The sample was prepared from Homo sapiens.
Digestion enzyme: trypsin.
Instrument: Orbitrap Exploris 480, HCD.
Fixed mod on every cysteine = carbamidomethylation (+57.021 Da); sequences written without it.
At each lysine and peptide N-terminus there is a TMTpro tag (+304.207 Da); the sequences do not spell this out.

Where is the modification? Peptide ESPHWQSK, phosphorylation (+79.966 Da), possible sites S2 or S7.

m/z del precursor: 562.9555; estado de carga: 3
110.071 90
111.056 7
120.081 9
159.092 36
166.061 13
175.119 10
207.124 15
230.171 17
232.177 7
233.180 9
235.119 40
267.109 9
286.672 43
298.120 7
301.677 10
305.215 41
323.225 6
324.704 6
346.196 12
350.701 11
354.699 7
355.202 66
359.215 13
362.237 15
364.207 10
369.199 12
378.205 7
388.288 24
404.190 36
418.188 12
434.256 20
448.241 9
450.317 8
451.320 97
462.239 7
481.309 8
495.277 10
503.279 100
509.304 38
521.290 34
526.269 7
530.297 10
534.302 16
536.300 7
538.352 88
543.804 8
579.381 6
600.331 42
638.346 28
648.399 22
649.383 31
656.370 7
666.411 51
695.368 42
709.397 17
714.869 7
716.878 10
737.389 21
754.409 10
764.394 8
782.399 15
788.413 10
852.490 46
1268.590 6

The residue carrying it is S2: ES(+79.97)PHWQSK. y2 at 538.352, y3 at 666.411 and y4 at 852.490 can be explained by S2 but not by S7.

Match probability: 99%
Peak annotations: 451.320 -> y1, 538.352 -> y2, 666.411 -> y3, 852.490 -> y4, 495.277 -> y5^2, 543.804 -> y6^2, 434.256 -> b1, 418.188 -> b4^2, 648.399 -> y3-18, 649.383 -> y3-17, 324.704 -> y3-18^2, 503.279 -> b2-98, 600.331 -> b3-98, 737.389 -> b4-98, 369.199 -> b4-98^2, 462.239 -> b5-98^2, 526.269 -> b6-98^2, 530.297 -> prec-98^3, 207.124 -> int(PH-28), 235.119 -> int(PH), 110.071 -> H immonium, 159.092 -> W immonium, 305.215 -> tag ion